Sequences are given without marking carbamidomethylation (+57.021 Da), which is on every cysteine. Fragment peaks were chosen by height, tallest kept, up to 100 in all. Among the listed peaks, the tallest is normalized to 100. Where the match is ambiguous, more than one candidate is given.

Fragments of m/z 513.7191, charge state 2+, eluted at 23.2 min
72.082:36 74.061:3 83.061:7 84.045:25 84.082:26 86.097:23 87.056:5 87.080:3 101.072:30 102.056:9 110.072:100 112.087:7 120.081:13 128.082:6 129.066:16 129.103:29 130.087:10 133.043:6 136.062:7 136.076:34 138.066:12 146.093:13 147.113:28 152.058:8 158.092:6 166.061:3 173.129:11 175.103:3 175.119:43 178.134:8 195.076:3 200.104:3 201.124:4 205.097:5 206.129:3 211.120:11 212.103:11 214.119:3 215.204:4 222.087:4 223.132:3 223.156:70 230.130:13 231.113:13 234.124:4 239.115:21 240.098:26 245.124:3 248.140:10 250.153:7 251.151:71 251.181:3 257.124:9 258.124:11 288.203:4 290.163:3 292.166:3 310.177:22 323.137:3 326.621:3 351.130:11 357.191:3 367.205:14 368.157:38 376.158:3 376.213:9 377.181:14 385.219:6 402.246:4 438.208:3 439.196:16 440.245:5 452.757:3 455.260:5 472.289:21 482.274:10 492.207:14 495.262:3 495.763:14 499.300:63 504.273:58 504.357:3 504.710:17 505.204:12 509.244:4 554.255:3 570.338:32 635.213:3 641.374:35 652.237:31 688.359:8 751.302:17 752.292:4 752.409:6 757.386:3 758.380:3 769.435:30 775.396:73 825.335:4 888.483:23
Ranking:
  QFVCDSDR - 99%
PTMs: only the fixed ones; Share of listed intensity explained: 20%; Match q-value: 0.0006; Taxon: Homo sapiens; Observed mass: 1025.424 Da
What each peak is: 72.082 imm. V; 84.045 imm. Q-NH3; 101.072 a1; 112.087 imm. R-NH3; 120.081 imm. F; 133.043 imm. C(cam); 158.092 y1-NH3; 175.119 y1; 248.140 a2; 258.124 b2-H2O; 326.621 y5²⁺; 357.191 b3-H2O; 376.158 y6²⁺; 377.181 y3; 492.207 y4; 504.710 precursor-H2O²⁺; 505.204 precursor-NH3²⁺; 635.213 y5-NH3; 652.237 y5; 751.302 y6

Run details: The sample material stems from Homo sapiens. Sample details: time: 7 h; method: label-free. Proteins were cut into peptides with trypsin. Precursor fragmentation: HCD.